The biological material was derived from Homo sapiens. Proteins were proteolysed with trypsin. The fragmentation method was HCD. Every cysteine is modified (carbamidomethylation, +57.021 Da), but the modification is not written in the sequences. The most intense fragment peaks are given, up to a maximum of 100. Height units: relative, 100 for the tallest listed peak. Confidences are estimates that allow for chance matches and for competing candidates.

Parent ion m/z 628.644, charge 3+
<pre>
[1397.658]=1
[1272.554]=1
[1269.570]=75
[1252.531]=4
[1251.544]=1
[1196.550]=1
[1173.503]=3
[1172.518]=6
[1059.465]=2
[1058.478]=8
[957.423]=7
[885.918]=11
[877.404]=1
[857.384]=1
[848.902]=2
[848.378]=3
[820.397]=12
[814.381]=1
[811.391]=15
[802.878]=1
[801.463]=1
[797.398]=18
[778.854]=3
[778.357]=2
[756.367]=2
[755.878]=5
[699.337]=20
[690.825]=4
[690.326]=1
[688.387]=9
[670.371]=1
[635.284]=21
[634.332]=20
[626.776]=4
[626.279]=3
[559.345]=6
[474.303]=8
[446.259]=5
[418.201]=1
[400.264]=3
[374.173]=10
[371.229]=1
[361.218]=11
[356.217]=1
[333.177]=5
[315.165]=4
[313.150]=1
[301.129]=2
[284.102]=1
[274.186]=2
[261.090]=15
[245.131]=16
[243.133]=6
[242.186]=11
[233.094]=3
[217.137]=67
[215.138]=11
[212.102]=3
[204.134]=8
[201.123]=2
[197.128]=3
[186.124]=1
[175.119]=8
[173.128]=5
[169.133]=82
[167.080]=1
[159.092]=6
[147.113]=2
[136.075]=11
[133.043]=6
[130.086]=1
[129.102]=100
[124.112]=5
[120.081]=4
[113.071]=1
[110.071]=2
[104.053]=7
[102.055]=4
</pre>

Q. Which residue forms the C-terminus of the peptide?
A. Arginine [R].

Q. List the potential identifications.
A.
#1 LMELKPNTCYCLSVR, probability 99%

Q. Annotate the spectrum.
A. y10 (1269.570), a2 (217.137), y10^2 (635.284), y5 (634.332), y11^2 (699.337), y6 (797.398), b2 (245.131), y13-18^2 (811.391), int ME (261.090), y13^2 (820.397), int EL-28 (215.138), int LK (242.186), Imm-Y (136.075), y14^2 (885.918), y3 (361.218), b3 (374.173), y4 (474.303), y1 (175.119), y8 (1058.478), y7 (957.423), Imm-M (104.053), int EL (243.133), Imm-C(cam) (133.043), y9 (1172.518), y12^2 (755.878), int LS-28 (173.128), y10-17^2 (626.776), Imm-E (102.055), y11-17^2 (690.825), y10-17 (1252.531), int ME-28 (233.094), y10-18^2 (626.279), int PN (212.102), y2 (274.186), int LS (201.123), y11 (1397.658), y10-18 (1251.544), y11-18^2 (690.326), int ELK (371.229), y14-17^2 (877.404), int PNT (313.150)

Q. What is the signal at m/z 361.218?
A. That peak, m/z 361.218, is y3: the last 3 residues (SVR), charge 1+.